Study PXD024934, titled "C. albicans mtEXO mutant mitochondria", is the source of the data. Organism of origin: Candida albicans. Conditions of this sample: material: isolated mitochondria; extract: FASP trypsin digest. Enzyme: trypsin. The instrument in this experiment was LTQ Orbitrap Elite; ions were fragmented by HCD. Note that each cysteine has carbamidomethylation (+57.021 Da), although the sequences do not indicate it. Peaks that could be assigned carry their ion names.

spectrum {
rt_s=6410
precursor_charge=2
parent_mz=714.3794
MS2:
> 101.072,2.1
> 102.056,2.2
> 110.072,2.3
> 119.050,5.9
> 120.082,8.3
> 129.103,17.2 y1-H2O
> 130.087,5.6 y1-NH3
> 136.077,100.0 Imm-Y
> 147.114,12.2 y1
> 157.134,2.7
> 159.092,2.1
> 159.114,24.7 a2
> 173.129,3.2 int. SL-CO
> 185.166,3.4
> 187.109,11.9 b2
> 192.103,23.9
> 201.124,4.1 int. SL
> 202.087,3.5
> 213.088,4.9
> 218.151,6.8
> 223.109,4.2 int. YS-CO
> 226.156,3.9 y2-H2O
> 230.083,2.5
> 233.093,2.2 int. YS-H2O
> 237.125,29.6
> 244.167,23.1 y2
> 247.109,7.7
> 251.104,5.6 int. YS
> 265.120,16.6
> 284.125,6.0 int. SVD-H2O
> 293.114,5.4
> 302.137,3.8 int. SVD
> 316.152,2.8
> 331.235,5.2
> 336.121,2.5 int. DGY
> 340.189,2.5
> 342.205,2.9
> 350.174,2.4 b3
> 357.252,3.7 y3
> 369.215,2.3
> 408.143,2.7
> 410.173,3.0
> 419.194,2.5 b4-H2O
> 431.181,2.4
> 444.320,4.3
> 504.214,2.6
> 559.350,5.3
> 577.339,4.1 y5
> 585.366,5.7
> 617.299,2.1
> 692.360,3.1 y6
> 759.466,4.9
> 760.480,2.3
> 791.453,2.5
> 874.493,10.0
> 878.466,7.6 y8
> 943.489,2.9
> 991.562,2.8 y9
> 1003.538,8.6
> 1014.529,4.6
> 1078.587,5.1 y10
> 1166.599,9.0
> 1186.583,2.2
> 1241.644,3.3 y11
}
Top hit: SVYSLSVDGYLPK
Reliability: very high, 99%
Elemental formula: C66H102N14O21
Theoretical neutral mass: 1426.7344 Da
Mass error: +6.9 ppm
Explained intensity: 54%
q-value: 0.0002
Organism: Candida albicans
Order not fixed by the main ion series: S1-V2, S6-V7, G9-Y10